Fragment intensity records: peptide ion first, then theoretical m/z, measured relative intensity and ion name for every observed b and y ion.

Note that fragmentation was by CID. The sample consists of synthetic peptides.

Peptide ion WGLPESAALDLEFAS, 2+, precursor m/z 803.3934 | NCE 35
{244.108, 55} b(2) | {324.155, 131} y(3) | {357.192, 165} b(3) | {453.198, 271} y(4) | {454.245, 61} b(4) | {566.282, 158} y(5) |
{583.287, 188} b(5) | {670.320, 107} b(6) | {681.309, 691} y(6) | {741.357, 621} b(7) | {794.393, 692} y(7) | {812.394, 173} b(8) |
{865.430, 365} y(8) | {925.478, 999} b(9) | {936.467, 79} y(9) | {1023.499, 154} y(10) | {1040.505, 286} b(10) | {1152.542, 41} y(11) |
{1153.589, 621} b(11) | {1249.595, 263} y(12) | {1282.631, 662} b(12) | {1362.679, 26} y(13) | {1419.700, 4} y(14) | {1429.700, 230} b(13)

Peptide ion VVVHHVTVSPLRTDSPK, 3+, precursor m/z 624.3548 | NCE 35
{199.144, 50} b(2) | {218.139, 1} b(4) 2+ | {244.166, 37} y(2) | {286.669, 2} b(5) 2+ | {298.213, 15} b(3) | {331.198, 179} y(3) |
{336.203, 22} b(6) 2+ | {352.190, 2} y(6) 2+ | {386.727, 22} b(7) 2+ | {435.271, 102} b(4) | {436.261, 44} b(8) 2+ | {446.225, 8} y(4) |
{457.259, 42} y(8) 2+ | {479.777, 113} b(9) 2+ | {500.775, 48} y(9) 2+ | {528.303, 8} b(10) 2+ | {547.272, 18} y(5) | {550.309, 66} y(10) 2+ |
{572.330, 101} b(5) | {584.846, 7} b(11) 2+ | {600.833, 110} y(11) 2+ | {650.367, 355} y(12) 2+ | {662.896, 14} b(12) 2+ | {671.399, 105} b(6) |
{703.373, 19} y(6) | {713.420, 4} b(13) 2+ | {718.896, 999} y(13) 2+ | {770.933, 584} b(14) 2+ | {772.446, 170} b(7) | {787.426, 514} y(14) 2+ |
{814.449, 161} b(15) 2+ | {816.457, 12} y(7) | {836.960, 497} y(15) 2+ | {862.976, 11} b(16) 2+ | {871.515, 79} b(8) | {886.494, 35} y(16) 2+ |
{913.510, 65} y(8) | {958.547, 22} b(9) | {1000.542, 53} y(9) | {1055.600, 1} b(10) | {1099.611, 20} y(10) | {1168.684, 1} b(11) |
{1200.658, 62} y(11) | {1299.727, 22} y(12) | {1324.785, 1} b(12) | {1436.786, 3} y(13) | {1573.844, 1} y(14)

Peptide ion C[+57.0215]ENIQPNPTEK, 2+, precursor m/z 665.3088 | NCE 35
{276.155, 46} y(2) | {290.081, 92} b(2) | {343.179, 6} y(6) 2+ | {377.203, 7} y(3) | {404.123, 164} b(3) | {407.209, 5} y(7) 2+ |
{474.256, 152} y(4) | {517.208, 376} b(4) | {585.293, 45} y(10) 2+ | {588.299, 56} y(5) | {645.266, 564} b(5) | {685.352, 999} y(6) |
{742.319, 19} b(6) | {813.410, 373} y(7) | {856.362, 82} b(7) | {926.494, 114} y(8) | {953.415, 8} b(8) | {1040.537, 145} y(9) |
{1054.462, 37} b(9) | {1169.580, 6} y(10) | {1183.505, 54} b(10)

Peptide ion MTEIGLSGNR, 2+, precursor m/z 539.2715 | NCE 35
{175.119, 13} y(1) | {233.095, 136} b(2) | {289.162, 32} y(2) | {302.164, 8} y(6) 2+ | {346.183, 295} y(3) | {362.138, 265} b(3) |
{423.227, 58} y(8) 2+ | {433.215, 542} y(4) | {473.751, 78} y(9) 2+ | {475.222, 383} b(4) | {532.244, 85} b(5) | {546.299, 182} y(5) |
{603.321, 999} y(6) | {645.328, 202} b(6) | {716.405, 349} y(7) | {732.360, 153} b(7) | {789.381, 19} b(8) | {845.448, 385} y(8) |
{903.424, 24} b(9) | {946.495, 91} y(9)

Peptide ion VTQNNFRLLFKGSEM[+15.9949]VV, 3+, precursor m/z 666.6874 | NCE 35
{201.123, 4} b(2) | {217.155, 19} y(2) | {329.182, 4} b(3) | {364.190, 8} y(3) | {383.194, 2} y(7) 2+ | {430.722, 7} b(7) 2+ |
{443.225, 3} b(4) | {456.728, 202} y(8) 2+ | {487.264, 33} b(8) 2+ | {493.233, 9} y(4) | {513.270, 6} y(9) 2+ | {543.806, 69} b(9) 2+ |
{557.268, 15} b(5) | {569.812, 7} y(10) 2+ | {580.265, 17} y(5) | {617.341, 29} b(10) 2+ | {637.286, 27} y(6) | {681.388, 25} b(11) 2+ |
{704.336, 2} b(6) | {709.899, 3} b(12) 2+ | {721.397, 14} y(12) 2+ | {753.415, 20} b(13) 2+ | {765.381, 24} y(7) | {778.419, 13} y(13) 2+ |
{817.936, 61} b(14) 2+ | {835.440, 50} y(14) 2+ | {860.437, 16} b(7) | {891.454, 999} b(15) 2+ | {899.469, 155} y(15) 2+ | {912.450, 60} y(8) |
{940.988, 785} b(16) 2+ | {949.993, 44} y(16) 2+ | {973.521, 10} b(8) | {1025.534, 5} y(9) | {1086.605, 67} b(9) | {1138.618, 4} y(10) |
{1233.674, 25} b(10) | {1555.830, 1} y(13)

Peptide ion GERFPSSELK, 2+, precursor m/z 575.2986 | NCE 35
{187.071, 16} b(2) | {260.197, 299} y(2) | {282.155, 5} y(5) 2+ | {294.150, 12} b(5) 2+ | {343.172, 87} b(3) | {381.182, 34} b(7) 2+ |
{389.239, 25} y(3) | {404.216, 7} y(7) 2+ | {445.704, 124} b(8) 2+ | {476.271, 75} y(4) | {482.267, 243} y(8) 2+ | {490.241, 88} b(4) |
{502.246, 82} b(9) 2+ | {563.304, 61} y(5) | {587.294, 11} b(5) | {660.356, 103} y(6) | {674.326, 50} b(6) | {761.358, 62} b(7) |
{807.425, 75} y(7) | {890.400, 999} b(8) | {963.526, 25} y(8) | {1003.484, 446} b(9)